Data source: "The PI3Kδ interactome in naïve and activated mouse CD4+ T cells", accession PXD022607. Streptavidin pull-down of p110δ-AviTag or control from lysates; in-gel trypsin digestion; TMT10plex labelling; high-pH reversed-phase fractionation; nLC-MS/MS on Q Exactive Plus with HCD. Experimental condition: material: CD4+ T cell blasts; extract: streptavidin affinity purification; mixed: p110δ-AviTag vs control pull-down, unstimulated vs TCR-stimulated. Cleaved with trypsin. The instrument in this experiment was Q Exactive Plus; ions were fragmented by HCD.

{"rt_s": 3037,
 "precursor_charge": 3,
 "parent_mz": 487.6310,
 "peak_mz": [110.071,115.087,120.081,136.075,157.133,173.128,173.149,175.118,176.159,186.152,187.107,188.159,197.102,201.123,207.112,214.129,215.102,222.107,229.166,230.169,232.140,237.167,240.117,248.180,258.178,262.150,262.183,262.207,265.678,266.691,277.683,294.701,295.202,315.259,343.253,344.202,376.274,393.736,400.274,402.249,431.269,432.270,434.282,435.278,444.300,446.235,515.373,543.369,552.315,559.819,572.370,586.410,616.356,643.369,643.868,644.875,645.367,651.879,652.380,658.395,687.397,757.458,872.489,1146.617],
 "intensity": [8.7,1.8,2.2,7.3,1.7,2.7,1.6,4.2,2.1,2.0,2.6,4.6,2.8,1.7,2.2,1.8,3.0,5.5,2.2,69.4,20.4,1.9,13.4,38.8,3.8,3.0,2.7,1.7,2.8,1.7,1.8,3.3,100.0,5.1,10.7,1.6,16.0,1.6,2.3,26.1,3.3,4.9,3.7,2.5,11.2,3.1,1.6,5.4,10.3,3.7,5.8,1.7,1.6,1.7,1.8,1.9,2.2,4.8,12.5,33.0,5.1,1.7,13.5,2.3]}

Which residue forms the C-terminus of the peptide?
Lysine (K)

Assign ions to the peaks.
173.128	internal TV-CO
187.107	internal VD-CO
201.123	internal TV
214.129	internal GR
215.102	internal VD
230.169	intact tag
258.178	y2-NH3++
266.691	y2++
295.202	y3++
315.259	a1+
343.253	b1+
344.202	y4-NH3++
376.274	y1+
393.736	y5-NH3++
402.249	y5++
444.300	b2+
515.373	a3+
543.369	b3+
559.819	y8++
572.370	y3-NH3+
658.395	b4+
687.397	y4-NH3+
757.458	b5+
872.489	b6+

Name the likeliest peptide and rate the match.
1. [+229.1629]-LTVDVDGRK[+229.1629] (almost certain, 99%)

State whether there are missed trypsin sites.
The sequence shows 1: after R8.

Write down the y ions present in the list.
y1, y2, y3, y5 and y8.

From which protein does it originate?
RNA cytosine C(5)-methyltransferase NSUN2 (Nsun2, Q1HFZ0), residues 249 to 257.

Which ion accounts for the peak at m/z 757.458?
Identity of m/z 757.458: b5+ - the first 5 residues (LTVDV), charge 1+.